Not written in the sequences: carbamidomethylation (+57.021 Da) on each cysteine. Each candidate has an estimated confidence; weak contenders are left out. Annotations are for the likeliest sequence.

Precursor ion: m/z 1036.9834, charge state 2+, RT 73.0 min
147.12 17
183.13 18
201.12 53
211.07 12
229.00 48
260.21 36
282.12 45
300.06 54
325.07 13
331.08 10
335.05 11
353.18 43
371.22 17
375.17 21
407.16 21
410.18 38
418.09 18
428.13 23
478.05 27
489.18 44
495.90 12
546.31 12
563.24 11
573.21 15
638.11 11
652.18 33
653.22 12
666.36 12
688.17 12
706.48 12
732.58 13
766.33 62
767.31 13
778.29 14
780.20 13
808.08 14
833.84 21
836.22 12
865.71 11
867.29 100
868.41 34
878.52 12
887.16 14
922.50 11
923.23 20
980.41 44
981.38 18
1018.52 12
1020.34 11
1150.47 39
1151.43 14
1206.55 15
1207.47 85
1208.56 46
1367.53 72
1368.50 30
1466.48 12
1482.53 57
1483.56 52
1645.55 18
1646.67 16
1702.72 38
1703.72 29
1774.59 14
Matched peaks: 147.12 [y1], 201.12 [a2], 211.07 [b2-H2O], 229.00 [b2], 260.21 [y2], 282.12 [b3-H2O], 300.06 [b3], 353.18 [b4-H2O], 371.22 [b4], 375.17 [y3], 410.18 [b5-H2O], 428.13 [b5], 489.18 [y4], 563.24 [a6], 573.21 [b6-H2O], 652.18 [y5], 653.22 [y5 isotope], 688.17 [b7-H2O], 766.33 [y6], 767.31 [y6 isotope], 867.29 [y7], 868.41 [y7 isotope], 878.52 [y16-H2O++], 923.23 [b9], 980.41 [y8], 981.38 [y8 isotope], 1020.34 [y9-NH3], 1150.47 [y10], 1151.43 [y10 isotope], 1206.55 [b12], 1207.47 [y11], 1208.56 [y11 isotope], 1367.53 [y12], 1368.50 [y12 isotope], 1482.53 [y13], 1483.56 [y13 isotope], 1645.55 [y14], 1646.67 [y14 isotope], 1702.72 [y15], 1703.72 [y15 isotope]
Peptide call: EVAAGYDCGIGLTNYNDIK
Est. probability: 99%
Molecular formula: C89H137N23O32S
Theoretical neutral mass: 2071.9521 Da
Precursor error: +0.1 ppm
Matched intensity: 80%
Backbone bonds with an ion: 16 of 18
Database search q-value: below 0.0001
Order not shown by the fragments: E1-V2, I10-G11

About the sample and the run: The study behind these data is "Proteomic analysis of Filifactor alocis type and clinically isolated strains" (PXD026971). Source organism: Filifactor alocis. Experimental condition: material: cells; medium: fastidious anaerobe agar; time: 3 days; extract: tryptic digest (PreOmics iST). The peptides come from proteins digested with trypsin. Measured on Orbitrap Fusion (HCD). Expect fragment mass errors of up to 0.5 m/z.